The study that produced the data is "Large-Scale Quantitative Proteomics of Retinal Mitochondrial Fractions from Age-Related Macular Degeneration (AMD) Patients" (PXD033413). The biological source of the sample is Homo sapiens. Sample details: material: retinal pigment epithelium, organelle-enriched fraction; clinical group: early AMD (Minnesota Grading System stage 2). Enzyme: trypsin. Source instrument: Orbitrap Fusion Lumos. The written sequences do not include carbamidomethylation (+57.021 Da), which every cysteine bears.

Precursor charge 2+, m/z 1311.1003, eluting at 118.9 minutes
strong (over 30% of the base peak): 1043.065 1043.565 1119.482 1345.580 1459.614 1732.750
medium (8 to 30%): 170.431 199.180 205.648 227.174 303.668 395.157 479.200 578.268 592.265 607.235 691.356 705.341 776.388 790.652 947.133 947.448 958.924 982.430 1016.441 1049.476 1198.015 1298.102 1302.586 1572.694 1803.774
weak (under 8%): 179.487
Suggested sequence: ILFTDDIACINPEHCMLVCGSR
ID confidence: very strong
Other contenders: none
Calculated monoisotopic mass: 2620.1906 Da; Explained intensity: 66%; Bonds covered: 13 of 21; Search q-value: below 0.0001; Source protein: Sodium/myo-inositol cotransporter (SLC5A3, P53794); Protein positions: 322-343; Neutral mass: 2620.186 Da
Explained peaks:
199.180 a2
227.174 b2
479.200 y4
578.268 y5
691.356 y6
705.341 b6
958.924 y16++
982.430 y8
1016.441 y17++
1119.482 y9
1198.015 y20++
1302.586 p-NH3++
1345.580 y11
1459.614 y12
1572.694 y13
1732.750 y14
1803.774 y15